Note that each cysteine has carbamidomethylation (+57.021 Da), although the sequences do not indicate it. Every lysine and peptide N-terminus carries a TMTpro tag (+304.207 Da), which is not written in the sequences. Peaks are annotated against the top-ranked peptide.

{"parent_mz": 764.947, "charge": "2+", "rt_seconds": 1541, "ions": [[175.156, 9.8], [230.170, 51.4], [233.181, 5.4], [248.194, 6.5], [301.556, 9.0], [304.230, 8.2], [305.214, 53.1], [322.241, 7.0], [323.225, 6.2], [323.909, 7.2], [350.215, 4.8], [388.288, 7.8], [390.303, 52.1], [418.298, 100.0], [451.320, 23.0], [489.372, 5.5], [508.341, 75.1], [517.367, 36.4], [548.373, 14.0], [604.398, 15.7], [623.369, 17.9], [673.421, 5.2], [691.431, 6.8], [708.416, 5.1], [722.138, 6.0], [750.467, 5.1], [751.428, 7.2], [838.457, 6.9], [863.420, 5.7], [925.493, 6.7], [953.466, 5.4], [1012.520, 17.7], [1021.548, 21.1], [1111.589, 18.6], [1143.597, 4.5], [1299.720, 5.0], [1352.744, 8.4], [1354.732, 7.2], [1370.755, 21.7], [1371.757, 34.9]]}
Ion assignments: {"cleaved tag": 305.214, "a1": 390.303, "b1": 418.298, "y1": 451.320, "a2": 489.372, "y2": 508.341, "b2": 517.367, "b3": 604.398, "y3": 623.369, "b4-H2O": 673.421, "b4": 691.431, "y4": 751.428, "y5": 838.457, "y6": 925.493, "y7": 1012.520, "b7": 1021.548, "y8": 1111.589}
Candidates: {"IVSSSQDGK": "99%"}
Chemical formula: C53[13C]14H115N13[15N]4O22
Theoretical neutral mass: 1527.8754 Da
Intensity explained: 66%
Cleavages seen: 8 of 8
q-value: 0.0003
Protein: Guanine nucleotide-binding protein subunit beta-5 (Gnb5, P62882)
Residues: 78-86
Precursor neutral mass: 1527.879 Da
Stretches of unproven order: none

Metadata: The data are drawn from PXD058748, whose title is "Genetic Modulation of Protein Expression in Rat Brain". This one is from Rattus norvegicus. The sample: material: whole brain. Cleavage enzyme: trypsin. Spectra from Orbitrap Fusion, fragmentation method HCD.